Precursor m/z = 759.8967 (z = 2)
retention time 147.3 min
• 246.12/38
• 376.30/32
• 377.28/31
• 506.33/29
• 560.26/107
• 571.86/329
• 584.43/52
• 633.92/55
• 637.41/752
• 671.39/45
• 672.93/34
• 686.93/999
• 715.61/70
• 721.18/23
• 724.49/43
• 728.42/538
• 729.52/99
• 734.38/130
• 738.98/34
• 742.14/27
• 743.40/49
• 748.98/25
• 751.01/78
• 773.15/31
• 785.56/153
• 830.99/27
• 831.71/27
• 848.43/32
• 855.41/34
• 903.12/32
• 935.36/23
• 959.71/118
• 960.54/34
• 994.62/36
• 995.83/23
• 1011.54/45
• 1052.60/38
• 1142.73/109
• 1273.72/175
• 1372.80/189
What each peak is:
m/z 246.12: y2 +VQ
m/z 377.28: y3 +M
m/z 637.41: y5 +EM
m/z 734.38: y6 +P
m/z 848.43: y7 +N
m/z 935.36: y8 +S
m/z 584.43: b3 +[+229.1629]-QLL
m/z 671.39: b4 +S
m/z 785.56: b5 +N
m/z 1011.54: b7 +PE
m/z 1142.73: b8 +M
m/z 1273.72: b9 +M
m/z 1372.80: b10 +V
m/z 994.62: b7-17
m/z 751.01: p-18^2
Proposed peptides:
1. [+229.1629]-QLLSNPEMMVQ (99%)
Molecular formula: C62[13C]4H112N15[15N]O20S2
Precursor mass error: +0.2 ppm
Bond coverage: 8 of 10
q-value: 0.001
Protein: Ubiquilin-1 (UBQLN1, Q9UMX0)
Position in protein: 178-188
Species: Homo sapiens
Cleavage: one end was not made by the enzyme
Order not fixed by the main ion series: Q1-L3

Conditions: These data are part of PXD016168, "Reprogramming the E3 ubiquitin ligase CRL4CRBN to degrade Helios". Sampled organism(s): Homo sapiens. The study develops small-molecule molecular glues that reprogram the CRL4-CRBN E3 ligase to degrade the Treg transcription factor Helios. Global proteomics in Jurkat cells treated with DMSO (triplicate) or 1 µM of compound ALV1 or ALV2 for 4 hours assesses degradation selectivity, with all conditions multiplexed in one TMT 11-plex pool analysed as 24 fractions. Conditions of this sample: run type: fraction series; strain: Jurkat; material: cells; health: T-cell acute lymphoblastic leukemia cell line; time: 4 hours; tmt channels: vehicle (DMSO) x3, ALV1 1 µM, ALV2 1 µM; fraction: 12. Digestion: trypsin. The mass spectrometer used was Orbitrap Fusion Lumos, with CID as the fragmentation method. Fragment tolerance: 0.5 m/z.